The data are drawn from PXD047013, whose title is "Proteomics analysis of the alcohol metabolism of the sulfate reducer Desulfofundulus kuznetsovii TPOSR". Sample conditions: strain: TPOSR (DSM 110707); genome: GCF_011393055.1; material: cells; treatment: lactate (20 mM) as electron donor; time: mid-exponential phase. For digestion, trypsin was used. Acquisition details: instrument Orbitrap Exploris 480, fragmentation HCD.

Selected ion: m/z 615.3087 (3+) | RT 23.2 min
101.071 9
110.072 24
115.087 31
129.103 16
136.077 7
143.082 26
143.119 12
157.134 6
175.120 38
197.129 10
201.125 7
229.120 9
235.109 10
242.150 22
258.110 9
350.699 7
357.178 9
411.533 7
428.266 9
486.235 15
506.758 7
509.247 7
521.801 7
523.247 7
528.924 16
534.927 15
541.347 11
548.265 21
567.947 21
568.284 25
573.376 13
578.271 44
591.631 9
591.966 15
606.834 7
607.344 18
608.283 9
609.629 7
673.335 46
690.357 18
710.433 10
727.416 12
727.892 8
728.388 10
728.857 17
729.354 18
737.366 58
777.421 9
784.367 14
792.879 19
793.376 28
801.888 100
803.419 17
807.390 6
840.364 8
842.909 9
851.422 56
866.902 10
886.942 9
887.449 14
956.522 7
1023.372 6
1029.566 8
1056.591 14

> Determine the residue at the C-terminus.
That is arginine (R).

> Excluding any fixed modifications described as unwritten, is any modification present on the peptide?
No modifications to list.

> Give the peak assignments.
101.071: imm(Q) | 110.072: imm(H) | 115.087: a2 | 136.077: imm(Y) | 143.082: b2 | 175.120: y1 | 201.125: int(VE-CO) | 229.120: int(VE) | 242.150: b3 | 258.110: int(EQ) | 357.178: int(VEQ) | 534.927: y12 3+ | 548.265: y8 2+ | 567.947: y13 3+ | 568.284: y13 3+ isotope | 591.631: y14 3+ | 591.966: y14 3+ isotope | 608.283: y9-NH3 2+ | 609.629: precursor-NH3 3+ | 673.335: y10 2+ | 728.857: y11-NH3 2+ | 729.354: y11-NH3 2+ isotope | 737.366: y11 2+ | 792.879: y12-H2O 2+ | 793.376: y12-NH3 2+ | 801.888: y12 2+ | 842.909: y13-NH3 2+ | 851.422: y13 2+ | 886.942: y14 2+ | 887.449: y14 2+ isotope

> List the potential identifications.
AAVEQIHFEGMHYRR
Probability correct: 0.99